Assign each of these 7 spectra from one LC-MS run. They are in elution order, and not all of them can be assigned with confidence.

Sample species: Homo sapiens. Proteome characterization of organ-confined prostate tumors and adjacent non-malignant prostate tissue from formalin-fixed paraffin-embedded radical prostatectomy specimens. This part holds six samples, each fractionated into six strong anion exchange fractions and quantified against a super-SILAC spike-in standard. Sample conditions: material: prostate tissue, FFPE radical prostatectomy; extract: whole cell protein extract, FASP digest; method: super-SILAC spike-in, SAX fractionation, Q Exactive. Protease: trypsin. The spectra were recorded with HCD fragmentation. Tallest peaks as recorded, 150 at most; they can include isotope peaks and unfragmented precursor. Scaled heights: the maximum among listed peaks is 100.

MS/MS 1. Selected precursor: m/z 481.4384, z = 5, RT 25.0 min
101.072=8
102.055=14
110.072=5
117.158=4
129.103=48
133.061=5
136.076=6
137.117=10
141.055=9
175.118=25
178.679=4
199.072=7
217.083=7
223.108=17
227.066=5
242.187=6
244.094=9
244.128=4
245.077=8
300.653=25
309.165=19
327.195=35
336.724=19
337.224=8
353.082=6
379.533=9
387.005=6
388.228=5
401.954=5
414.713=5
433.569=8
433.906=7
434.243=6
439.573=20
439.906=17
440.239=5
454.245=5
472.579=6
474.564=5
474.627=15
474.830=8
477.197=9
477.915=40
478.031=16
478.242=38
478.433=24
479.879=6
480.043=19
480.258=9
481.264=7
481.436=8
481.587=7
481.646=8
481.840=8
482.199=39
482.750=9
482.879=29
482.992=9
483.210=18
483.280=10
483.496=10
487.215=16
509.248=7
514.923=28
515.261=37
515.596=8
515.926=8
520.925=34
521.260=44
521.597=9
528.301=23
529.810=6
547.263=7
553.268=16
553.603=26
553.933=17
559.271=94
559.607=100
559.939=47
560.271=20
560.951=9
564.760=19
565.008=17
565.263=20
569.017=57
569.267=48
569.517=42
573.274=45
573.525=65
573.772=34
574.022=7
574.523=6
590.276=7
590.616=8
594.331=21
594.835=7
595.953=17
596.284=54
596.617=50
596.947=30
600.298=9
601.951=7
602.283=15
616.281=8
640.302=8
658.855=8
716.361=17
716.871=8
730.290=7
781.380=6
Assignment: LKDQDQDEDEEEKEKRGRR
Probability correct: 99%
Molecular formula: C95H159N33O40
Monoisotopic mass: 2402.1422 Da
Precursor mass error: +5.6 ppm
Intensity explained: 33%
From protein: General transcription factor IIF subunit 1 (GTF2F1, P35269)
Location: 182-200
Protein's organism: Homo sapiens
Measured neutral mass: 2402.156 Da
Identified fragments:
mz,ion
101.072,Q immonium
102.055,E immonium
175.118,y1
242.187,b2
300.653,b5²⁺
336.724,y5²⁺
337.224,y5²⁺ 13C
439.573,y10³⁺
439.906,y10³⁺ 13C
440.239,y10³⁺ 13C2
477.915,y11³⁺
478.031,p-NH3⁵⁺
481.436,p⁵⁺
487.215,internal KDQD
520.925,y12³⁺
521.260,y12³⁺ 13C
521.597,y12³⁺ 13C2
529.810,y8²⁺
559.271,y13³⁺
559.607,y13³⁺ 13C
559.939,y13³⁺ 13C2
560.271,y13³⁺ 13C3
594.331,y9²⁺
594.835,y9²⁺ 13C
600.298,b5
601.951,y14³⁺
640.302,y15³⁺
658.855,y10²⁺
716.361,y11²⁺

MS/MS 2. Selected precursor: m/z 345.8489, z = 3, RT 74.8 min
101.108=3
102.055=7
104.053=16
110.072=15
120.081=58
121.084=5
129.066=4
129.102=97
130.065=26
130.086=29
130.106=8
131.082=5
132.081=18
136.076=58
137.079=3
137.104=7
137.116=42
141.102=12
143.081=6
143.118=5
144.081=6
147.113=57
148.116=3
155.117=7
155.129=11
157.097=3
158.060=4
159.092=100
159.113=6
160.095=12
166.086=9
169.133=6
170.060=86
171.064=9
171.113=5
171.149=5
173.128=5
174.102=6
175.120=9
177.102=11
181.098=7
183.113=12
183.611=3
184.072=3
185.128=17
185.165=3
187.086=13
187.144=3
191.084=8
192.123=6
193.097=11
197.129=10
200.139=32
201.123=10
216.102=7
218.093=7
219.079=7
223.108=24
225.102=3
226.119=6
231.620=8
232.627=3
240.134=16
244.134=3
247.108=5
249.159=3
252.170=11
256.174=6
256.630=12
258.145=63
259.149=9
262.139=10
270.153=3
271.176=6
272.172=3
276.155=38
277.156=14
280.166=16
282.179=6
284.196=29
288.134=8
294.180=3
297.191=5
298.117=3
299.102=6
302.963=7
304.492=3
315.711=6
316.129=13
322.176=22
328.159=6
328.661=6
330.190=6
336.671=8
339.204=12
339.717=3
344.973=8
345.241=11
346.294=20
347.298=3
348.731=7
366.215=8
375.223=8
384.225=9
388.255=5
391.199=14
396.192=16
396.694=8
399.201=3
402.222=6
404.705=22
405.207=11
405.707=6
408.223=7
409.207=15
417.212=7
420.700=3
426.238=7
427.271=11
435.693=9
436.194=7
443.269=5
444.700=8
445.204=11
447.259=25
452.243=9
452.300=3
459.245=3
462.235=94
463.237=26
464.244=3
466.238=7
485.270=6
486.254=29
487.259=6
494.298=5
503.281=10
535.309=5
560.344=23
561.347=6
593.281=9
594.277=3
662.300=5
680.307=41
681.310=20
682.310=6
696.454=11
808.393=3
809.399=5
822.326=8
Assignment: NIKSMWEK
Probability correct: 99%
Molecular formula: C46H74N12O13S
Monoisotopic mass: 1034.5219 Da
Precursor mass error: +2.9 ppm
Intensity explained: 42%
From protein: Caldesmon (CALD1, Q05682)
Location: 711-718
Protein's organism: Homo sapiens
Measured neutral mass: 1034.525 Da
Identified fragments:
mz,ion
101.108,K immonium
102.055,E immonium
104.053,M immonium
129.102,y1-H2O
130.086,y1-NH3
130.106,y1-H2O 13C
147.113,y1
148.116,y1 13C
159.092,W immonium
160.095,W immonium 13C
200.139,a2
223.108,y3-NH3²⁺
231.620,y3²⁺
258.145,y2-H2O
259.149,y2-H2O 13C
276.155,y2
277.156,y2 13C
288.134,y4-H2O²⁺
339.204,b3-NH3
396.192,y6-NH3²⁺
396.694,y6-NH3²⁺ 13C
404.705,y6²⁺
405.207,y6²⁺ 13C
405.707,y6²⁺ 13C2
426.238,b4-NH3
445.204,y3-NH3
452.243,y7-H2O²⁺
462.235,y3
463.237,y3 13C
464.244,y3 13C2
593.281,y4
662.300,y5-H2O
680.307,y5
681.310,y5 13C
682.310,y5 13C2

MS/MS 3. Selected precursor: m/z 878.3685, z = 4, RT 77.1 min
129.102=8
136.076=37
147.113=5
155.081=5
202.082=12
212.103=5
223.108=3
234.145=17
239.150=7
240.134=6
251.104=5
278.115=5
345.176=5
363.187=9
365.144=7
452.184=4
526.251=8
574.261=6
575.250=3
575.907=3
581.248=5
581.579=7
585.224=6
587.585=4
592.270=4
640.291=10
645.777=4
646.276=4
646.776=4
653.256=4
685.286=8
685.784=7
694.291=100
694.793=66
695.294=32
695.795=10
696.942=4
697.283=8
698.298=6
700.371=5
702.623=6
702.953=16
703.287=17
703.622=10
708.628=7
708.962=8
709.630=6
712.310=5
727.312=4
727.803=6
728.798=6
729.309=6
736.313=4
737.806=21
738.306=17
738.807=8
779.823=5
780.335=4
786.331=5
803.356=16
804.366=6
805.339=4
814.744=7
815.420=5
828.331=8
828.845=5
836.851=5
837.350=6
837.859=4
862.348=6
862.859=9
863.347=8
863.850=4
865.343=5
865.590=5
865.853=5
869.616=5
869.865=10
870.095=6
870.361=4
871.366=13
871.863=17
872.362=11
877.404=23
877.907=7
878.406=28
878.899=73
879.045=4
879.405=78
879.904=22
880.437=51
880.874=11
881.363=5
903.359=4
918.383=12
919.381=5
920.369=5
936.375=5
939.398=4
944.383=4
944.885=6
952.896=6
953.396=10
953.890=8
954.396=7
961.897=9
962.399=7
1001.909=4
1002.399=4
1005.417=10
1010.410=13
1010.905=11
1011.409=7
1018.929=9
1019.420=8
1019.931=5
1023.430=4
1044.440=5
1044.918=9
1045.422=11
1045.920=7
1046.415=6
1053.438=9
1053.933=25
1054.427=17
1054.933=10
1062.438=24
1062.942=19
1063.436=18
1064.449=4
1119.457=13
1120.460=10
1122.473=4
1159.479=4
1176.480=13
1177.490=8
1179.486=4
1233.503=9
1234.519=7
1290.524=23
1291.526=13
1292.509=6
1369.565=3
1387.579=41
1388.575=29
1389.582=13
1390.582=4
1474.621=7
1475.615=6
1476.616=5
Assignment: QKGYN[Deamidated]HGQGSYSYSNSYNSPGGGGGSDYNYESK
Probability correct: 75%
Lower-ranked matches: Q[Deamidated]KGYNHGQGSYSYSNSYNSPGGGGGSDYNYESK (prob. 25%)
The peaks do not settle the modification site.
From protein: Interleukin enhancer-binding factor 3 (ILF3, Q12906)
Location: 774-806
Protein's organism: Homo sapiens
Measured neutral mass: 3509.445 Da
Identified fragments under the best match:
mz,ion
129.102,y1-H2O
136.076,Y immonium
147.113,y1
155.081,internal PG
202.082,internal SN
212.103,internal PGG
223.108,internal SY-CO
234.145,y2
239.150,b2-H2O
240.134,b2-NH3
251.104,internal SY
278.115,internal YN
345.176,y3-H2O
363.187,y3
365.144,internal YSN
526.251,y4
574.261,b5-H2O
575.250,b5-NH3
592.270,b5
640.291,y5
646.276,b12-NH3²⁺
646.776,b12-NH3²⁺ 13C
685.286,y14-H2O²⁺
685.784,y14-H2O²⁺ 13C
694.291,y14²⁺
694.793,y14²⁺ 13C
695.294,y14²⁺ 13C2
695.795,y14²⁺ 13C3
708.628,b19³⁺
708.962,b19³⁺ 13C
712.310,b6-NH3
727.312,b13-H2O²⁺
727.803,b13-NH3²⁺
728.798,y15-H2O²⁺
736.313,b13²⁺
737.806,y15²⁺
738.306,y15²⁺ 13C
738.807,y15²⁺ 13C2
779.823,b14²⁺
786.331,y6-NH3
803.356,y6
804.366,y6 13C
828.331,b15-NH3²⁺
836.851,b15²⁺
837.350,b15²⁺ 13C
871.366,b16-H2O²⁺
871.863,b16-NH3²⁺
872.362,b16-NH3²⁺ 13C
903.359,b27³⁺
918.383,y7
919.381,y7 13C
952.896,b17-H2O²⁺
953.396,b17-NH3²⁺
953.890,b17-NH3²⁺ 13C
954.396,b17-NH3²⁺ 13C2
961.897,b17²⁺
962.399,b17²⁺ 13C
1005.417,y8
1010.410,b18-NH3²⁺
1010.905,b18-NH3²⁺ 13C
1011.409,b18-NH3²⁺ 13C2
1018.929,b18²⁺
1053.438,b19-H2O²⁺
1053.933,b19-NH3²⁺
1054.427,b19-NH3²⁺ 13C
1054.933,b19-NH3²⁺ 13C2
1062.438,y9
1063.436,y9 13C
1064.449,y9 13C2
1119.457,y10
1120.460,y10 13C
1159.479,b22-NH3²⁺
1176.480,y11
1177.490,y11 13C
1233.503,y12
1290.524,y13
1291.526,y13 13C
1369.565,y14-H2O
1387.579,y14
1388.575,y14 13C
1389.582,y14 13C2
1390.582,y14 13C3
1474.621,y15
1475.615,y15 13C
1476.616,y15 13C2

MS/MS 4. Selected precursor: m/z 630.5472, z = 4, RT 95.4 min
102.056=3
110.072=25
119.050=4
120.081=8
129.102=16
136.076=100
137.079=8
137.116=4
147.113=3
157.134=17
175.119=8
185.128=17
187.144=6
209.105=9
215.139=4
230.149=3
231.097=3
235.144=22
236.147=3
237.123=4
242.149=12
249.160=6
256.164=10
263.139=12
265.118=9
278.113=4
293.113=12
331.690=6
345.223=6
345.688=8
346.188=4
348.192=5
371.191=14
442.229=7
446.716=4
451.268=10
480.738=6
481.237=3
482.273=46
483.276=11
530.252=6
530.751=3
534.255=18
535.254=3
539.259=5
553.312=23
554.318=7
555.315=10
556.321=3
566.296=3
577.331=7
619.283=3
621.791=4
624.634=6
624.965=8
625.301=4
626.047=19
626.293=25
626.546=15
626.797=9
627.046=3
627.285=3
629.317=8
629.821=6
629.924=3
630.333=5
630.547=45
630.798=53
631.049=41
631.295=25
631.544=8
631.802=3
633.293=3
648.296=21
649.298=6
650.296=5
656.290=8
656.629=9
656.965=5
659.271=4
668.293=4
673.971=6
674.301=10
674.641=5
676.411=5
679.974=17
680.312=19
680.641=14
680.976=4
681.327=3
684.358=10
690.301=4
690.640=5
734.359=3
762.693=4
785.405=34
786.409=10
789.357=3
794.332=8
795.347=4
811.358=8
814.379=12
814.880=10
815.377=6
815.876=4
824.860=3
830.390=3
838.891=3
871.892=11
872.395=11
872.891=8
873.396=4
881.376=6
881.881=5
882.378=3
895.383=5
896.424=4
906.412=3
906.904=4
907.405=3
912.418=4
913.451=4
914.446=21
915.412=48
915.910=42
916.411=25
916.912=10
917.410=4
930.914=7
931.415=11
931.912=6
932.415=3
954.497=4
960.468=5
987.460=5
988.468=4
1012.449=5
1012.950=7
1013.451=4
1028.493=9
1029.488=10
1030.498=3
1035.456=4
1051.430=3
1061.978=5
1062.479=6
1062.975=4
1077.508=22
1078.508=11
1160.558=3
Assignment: RLPDAHSDYARYSGSYNDYLR
Probability correct: 99%
Molecular formula: C110H159N33O36
Monoisotopic mass: 2518.1625 Da
Precursor mass error: -1.1 ppm
Intensity explained: 54%
From protein: RNA-binding protein 14 (RBM14, Q96PK6)
Location: 637-657
Protein's organism: Homo sapiens
Measured neutral mass: 2518.160 Da
Identified fragments:
mz,ion
110.072,H immonium
136.076,Y immonium
137.079,Y immonium 13C
175.119,y1
209.105,internal AH
278.113,internal YN
345.688,b6²⁺
346.188,b6²⁺ 13C
446.716,b8²⁺
451.268,y3
482.273,b4
483.276,b4 13C
553.312,b5
554.318,b5 13C
566.296,y4
619.283,y10²⁺
626.047,p-H2O⁴⁺
626.293,p-NH3⁴⁺
626.546,p-NH3⁴⁺ 13C
626.797,p-NH3⁴⁺ 13C2
627.046,p-NH3⁴⁺ 13C3
630.547,p⁴⁺
630.798,p⁴⁺ 13C
631.049,p⁴⁺ 13C2
631.295,p⁴⁺ 13C3
656.290,y16³⁺
656.629,y16³⁺ 13C
656.965,y16³⁺ 13C2
679.974,y17³⁺
680.312,y17³⁺ 13C
680.641,y17³⁺ 13C2
680.976,y17³⁺ 13C3
690.301,b18³⁺
690.640,b18³⁺ 13C
814.379,y13²⁺
814.880,y13²⁺ 13C
815.377,y13²⁺ 13C2
815.876,y13²⁺ 13C3
830.390,b15-NH3²⁺
838.891,b15²⁺
871.892,y14²⁺
872.395,y14²⁺ 13C
872.891,y14²⁺ 13C2
873.396,y14²⁺ 13C3
906.412,y15-H2O²⁺
906.904,y15-NH3²⁺
907.405,y15-NH3²⁺ 13C
912.418,y7-H2O
915.412,y15²⁺
915.910,y15²⁺ 13C
916.411,y15²⁺ 13C2
916.912,y15²⁺ 13C3
987.460,y8
988.468,y8 13C

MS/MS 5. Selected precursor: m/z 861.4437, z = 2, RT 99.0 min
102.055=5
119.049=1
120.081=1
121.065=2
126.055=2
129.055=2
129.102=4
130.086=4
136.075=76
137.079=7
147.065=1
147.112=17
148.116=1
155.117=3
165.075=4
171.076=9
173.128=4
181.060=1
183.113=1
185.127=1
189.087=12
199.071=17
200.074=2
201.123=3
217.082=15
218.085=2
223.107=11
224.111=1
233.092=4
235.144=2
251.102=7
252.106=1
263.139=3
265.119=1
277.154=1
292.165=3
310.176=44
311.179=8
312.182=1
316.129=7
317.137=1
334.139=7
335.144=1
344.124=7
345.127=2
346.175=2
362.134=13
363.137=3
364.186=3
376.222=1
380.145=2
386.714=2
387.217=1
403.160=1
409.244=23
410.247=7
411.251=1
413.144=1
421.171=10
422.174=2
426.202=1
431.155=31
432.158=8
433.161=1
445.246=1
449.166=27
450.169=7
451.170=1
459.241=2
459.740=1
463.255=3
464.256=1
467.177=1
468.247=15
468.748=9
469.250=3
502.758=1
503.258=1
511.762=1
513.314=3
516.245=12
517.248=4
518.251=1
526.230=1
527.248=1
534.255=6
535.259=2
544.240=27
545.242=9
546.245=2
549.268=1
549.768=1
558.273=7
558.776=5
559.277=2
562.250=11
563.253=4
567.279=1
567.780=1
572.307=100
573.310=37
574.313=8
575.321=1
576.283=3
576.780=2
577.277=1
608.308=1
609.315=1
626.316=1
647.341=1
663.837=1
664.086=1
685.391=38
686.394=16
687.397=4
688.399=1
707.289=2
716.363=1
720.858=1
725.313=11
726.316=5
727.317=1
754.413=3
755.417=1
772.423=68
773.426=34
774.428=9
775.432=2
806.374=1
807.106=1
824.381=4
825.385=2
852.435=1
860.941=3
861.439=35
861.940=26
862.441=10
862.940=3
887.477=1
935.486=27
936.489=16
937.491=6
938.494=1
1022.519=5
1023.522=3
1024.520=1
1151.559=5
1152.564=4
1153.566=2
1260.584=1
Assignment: [Carbamyl]-RSRKESYSIYVYK
Probability correct: 90%
Molecular formula: C77H120N22O23
Monoisotopic mass: 1720.8897 Da
Precursor mass error: -9.8 ppm
Intensity explained: 67%
Measured neutral mass: 1720.873 Da
Identified fragments:
mz,ion
102.055,E immonium
129.102,y1-H2O
130.086,y1-NH3
136.075,Y immonium
137.079,Y immonium 13C
147.112,y1
148.116,y1 13C
173.128,internal SI-CO
183.113,internal SI-H2O
189.087,internal ES-CO
199.071,internal ES-H2O
200.074,internal ES-H2O 13C
201.123,internal SI
217.082,internal ES
218.085,internal ES 13C
223.107,internal SY-CO
224.111,internal SY-CO 13C
233.092,internal SY-H2O
235.144,internal YV-CO
251.102,internal SY
252.106,internal SY 13C
263.139,internal YV
277.154,internal IY
292.165,y2-H2O
310.176,y2
311.179,y2 13C
312.182,y2 13C2
346.175,internal YSI-H2O
362.134,internal ESY-H2O
363.137,internal ESY-H2O 13C
364.186,internal YSI
376.222,internal IYV
380.145,internal ESY
386.714,y6²⁺
387.217,y6²⁺ 13C
409.244,y3
410.247,y3 13C
411.251,y3 13C2
426.202,internal YVY
459.241,y7-H2O²⁺
459.740,y7-H2O²⁺ 13C
463.255,internal SIYV
464.256,internal SIYV 13C
467.177,internal ESYS
468.247,y7²⁺
468.748,y7²⁺ 13C
469.250,y7²⁺ 13C2
502.758,y8-H2O²⁺
503.258,y8-H2O²⁺ 13C
511.762,y8²⁺
527.248,internal YSIY
572.307,y4
573.310,y4 13C
574.313,y4 13C2
575.321,y4 13C3
576.283,y9²⁺
576.780,y9²⁺ 13C
577.277,y9²⁺ 13C2
685.391,y5
686.394,y5 13C
687.397,y5 13C2
688.399,y5 13C3
754.413,y6-H2O
755.417,y6-H2O 13C
772.423,y6
773.426,y6 13C
774.428,y6 13C2
775.432,y6 13C3
935.486,y7
936.489,y7 13C
937.491,y7 13C2
938.494,y7 13C3
1022.519,y8
1023.522,y8 13C
1024.520,y8 13C2
1151.559,y9
1152.564,y9 13C
1153.566,y9 13C2

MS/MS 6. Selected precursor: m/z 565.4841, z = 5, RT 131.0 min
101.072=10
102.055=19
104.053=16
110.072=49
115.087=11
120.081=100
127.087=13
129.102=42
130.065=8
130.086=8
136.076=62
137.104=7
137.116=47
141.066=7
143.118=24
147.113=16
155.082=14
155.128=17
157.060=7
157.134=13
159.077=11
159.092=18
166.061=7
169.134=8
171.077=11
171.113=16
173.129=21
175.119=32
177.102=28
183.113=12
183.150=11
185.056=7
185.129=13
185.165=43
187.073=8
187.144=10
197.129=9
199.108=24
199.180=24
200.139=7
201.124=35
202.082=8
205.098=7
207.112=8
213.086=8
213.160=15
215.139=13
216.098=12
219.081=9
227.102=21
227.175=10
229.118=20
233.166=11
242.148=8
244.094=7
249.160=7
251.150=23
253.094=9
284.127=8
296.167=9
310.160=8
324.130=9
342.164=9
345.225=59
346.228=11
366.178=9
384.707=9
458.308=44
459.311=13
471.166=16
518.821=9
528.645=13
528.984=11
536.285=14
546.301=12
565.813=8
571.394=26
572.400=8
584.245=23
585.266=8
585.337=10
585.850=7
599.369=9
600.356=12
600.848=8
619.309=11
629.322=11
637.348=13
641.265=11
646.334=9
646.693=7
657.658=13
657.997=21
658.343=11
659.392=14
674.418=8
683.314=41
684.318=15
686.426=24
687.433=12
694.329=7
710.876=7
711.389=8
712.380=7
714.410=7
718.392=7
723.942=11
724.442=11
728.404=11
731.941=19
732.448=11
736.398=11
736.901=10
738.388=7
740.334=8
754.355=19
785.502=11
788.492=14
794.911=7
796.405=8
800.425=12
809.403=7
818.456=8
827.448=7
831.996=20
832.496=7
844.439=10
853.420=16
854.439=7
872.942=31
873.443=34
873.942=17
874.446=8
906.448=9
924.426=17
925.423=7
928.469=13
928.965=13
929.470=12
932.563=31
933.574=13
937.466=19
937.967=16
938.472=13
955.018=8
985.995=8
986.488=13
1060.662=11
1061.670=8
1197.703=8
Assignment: VLDHAM[Oxidation]IGPEGTDNC[Carbamidomethyl]HKFVDILGLR
Probability correct: 99%
Molecular formula: C122H195N35O38S2
Monoisotopic mass: 2822.3844 Da
Precursor mass error: -0.1 ppm
Intensity explained: 44%
From protein: Beta-catenin-like protein 1 (CTNNBL1, Q8WYA6)
Location: 356-380
Protein's organism: Homo sapiens
Measured neutral mass: 2822.384 Da
Identified fragments:
mz,ion
102.055,E immonium
104.053,M immonium
110.072,H immonium
120.081,F immonium
175.119,y1
185.165,a2
213.160,b2
284.127,internal GPE
324.130,internal DHA
342.164,b6²⁺
345.225,y3
346.228,y3 13C
366.178,internal LDH
458.308,y4
459.311,y4 13C
471.166,internal DHAM[Oxidation]
536.285,b5
571.394,y5
572.400,y5 13C
599.369,y10²⁺
619.309,b12²⁺
657.658,y17³⁺
657.997,y17³⁺ 13C
683.314,b6
684.318,b6 13C
686.426,y6
687.433,y6 13C
736.398,y12²⁺
736.901,y12²⁺ 13C
785.502,y7
796.405,b7
844.439,y14²⁺
853.420,b8
872.942,y15²⁺
873.443,y15²⁺ 13C
873.942,y15²⁺ 13C2
874.446,y15²⁺ 13C3
928.469,y16-H2O²⁺
928.965,y16-H2O²⁺ 13C
929.470,y16-H2O²⁺ 13C2
932.563,y8
933.574,y8 13C
937.466,y16²⁺
937.967,y16²⁺ 13C
938.472,y16²⁺ 13C2
985.995,y17²⁺
986.488,y17²⁺ 13C
1060.662,y9
1061.670,y9 13C
1197.703,y10

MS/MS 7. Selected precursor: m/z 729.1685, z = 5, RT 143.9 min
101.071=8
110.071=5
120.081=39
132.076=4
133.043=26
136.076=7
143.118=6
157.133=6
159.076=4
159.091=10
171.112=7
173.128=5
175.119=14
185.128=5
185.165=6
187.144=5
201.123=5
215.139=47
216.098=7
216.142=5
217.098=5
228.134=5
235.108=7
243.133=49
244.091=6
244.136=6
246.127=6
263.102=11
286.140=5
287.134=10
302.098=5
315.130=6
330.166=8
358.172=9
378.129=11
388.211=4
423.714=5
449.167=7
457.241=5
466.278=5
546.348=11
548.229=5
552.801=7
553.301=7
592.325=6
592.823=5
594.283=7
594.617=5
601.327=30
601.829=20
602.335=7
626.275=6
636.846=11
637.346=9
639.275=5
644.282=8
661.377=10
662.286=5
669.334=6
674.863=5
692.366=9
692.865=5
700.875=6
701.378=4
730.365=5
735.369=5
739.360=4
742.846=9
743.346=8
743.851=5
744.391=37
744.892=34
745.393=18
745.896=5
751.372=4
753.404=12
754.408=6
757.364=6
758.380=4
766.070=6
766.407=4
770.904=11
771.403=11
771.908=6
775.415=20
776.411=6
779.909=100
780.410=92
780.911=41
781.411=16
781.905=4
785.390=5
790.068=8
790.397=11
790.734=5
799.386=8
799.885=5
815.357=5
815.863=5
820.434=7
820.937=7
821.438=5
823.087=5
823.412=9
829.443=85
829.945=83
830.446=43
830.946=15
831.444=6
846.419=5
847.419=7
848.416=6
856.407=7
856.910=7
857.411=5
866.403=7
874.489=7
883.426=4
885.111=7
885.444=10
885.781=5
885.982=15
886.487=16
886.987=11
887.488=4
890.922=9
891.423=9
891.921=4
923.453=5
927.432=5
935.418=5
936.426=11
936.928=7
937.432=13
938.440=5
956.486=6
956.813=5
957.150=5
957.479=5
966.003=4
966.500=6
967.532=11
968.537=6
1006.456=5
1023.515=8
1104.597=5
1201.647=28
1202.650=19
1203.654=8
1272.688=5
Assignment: IESSSASLAN[Deamidated]GHTLDLNC[Carbamidomethyl]LVASQAPHTITWYKR
Probability correct: 85%
Lower-ranked matches: IESSSASLANGHTLDLN[Deamidated]C[Carbamidomethyl]LVASQAPHTITWYKR (prob. 10%)
The peaks do not settle the modification site.
Molecular formula: C158H249N45O52S
Monoisotopic mass: 3640.7944 Da
Precursor mass error: +3.2 ppm
Intensity explained: 75%
From protein: Basement membrane-specific heparan sulfate proteoglycan core protein (HSPG2, P98160)
Location: 2538-2570
Protein's organism: Homo sapiens
Measured neutral mass: 3640.806 Da
Identified fragments under the best match:
mz,ion
101.071,Q immonium
110.071,H immonium
133.043,C(cam) immonium
136.076,Y immonium
143.118,internal VA-CO
157.133,internal LA-CO
159.076,internal SA
159.091,W immonium
171.112,internal VA
173.128,internal SL-CO
175.119,y1
185.128,internal LA
201.123,internal SL
215.139,a2
216.098,internal SQ
216.142,a2 13C
228.134,internal LN
243.133,b2
244.091,internal AN[Deamidated]G
244.136,b2 13C
287.134,internal ASQ
330.166,b3
358.172,internal ASQA
466.278,y3
552.801,y8²⁺
553.301,y14³⁺
592.325,y9-H2O²⁺
592.823,y9-H2O²⁺ 13C
601.327,y9²⁺
601.829,y9²⁺ 13C
602.335,y9²⁺ 13C2
636.846,y10²⁺
637.346,y10²⁺ 13C
644.282,b7-H2O
692.366,y11-NH3²⁺
692.865,y11-NH3²⁺ 13C
700.875,y11²⁺
701.378,y11²⁺ 13C
742.846,b15²⁺
743.346,b15²⁺ 13C
743.851,b15²⁺ 13C2
744.391,y12²⁺
744.892,y12²⁺ 13C
745.393,y12²⁺ 13C2
745.896,y12²⁺ 13C3
753.404,y5
754.408,y5 13C
758.380,y19³⁺
770.904,y13-H2O²⁺
771.403,y13-H2O²⁺ 13C
771.908,y13-H2O²⁺ 13C2
779.909,y13²⁺
780.410,y13²⁺ 13C
780.911,y13²⁺ 13C2
781.411,y13²⁺ 13C3
799.386,b16²⁺
799.885,b16²⁺ 13C
820.434,y14-H2O²⁺
820.937,y14-H2O²⁺ 13C
821.438,y14-H2O²⁺ 13C2
829.443,y14²⁺
829.945,y14²⁺ 13C
830.446,y14²⁺ 13C2
830.946,y14²⁺ 13C3
846.419,b9
856.407,b17²⁺
856.910,b17²⁺ 13C
857.411,b17²⁺ 13C2
885.982,y15²⁺
886.487,y15²⁺ 13C
886.987,y15²⁺ 13C2
887.488,y15²⁺ 13C3
936.426,b18²⁺
936.928,b18²⁺ 13C
937.432,b18²⁺ 13C2
956.486,y25³⁺
956.813,y25³⁺ 13C
957.150,y25³⁺ 13C2
957.479,y25³⁺ 13C3
966.003,y16²⁺
966.500,y16²⁺ 13C
967.532,y7
968.537,y7 13C
1104.597,y8
1201.647,y9
1202.650,y9 13C
1203.654,y9 13C2
1272.688,y10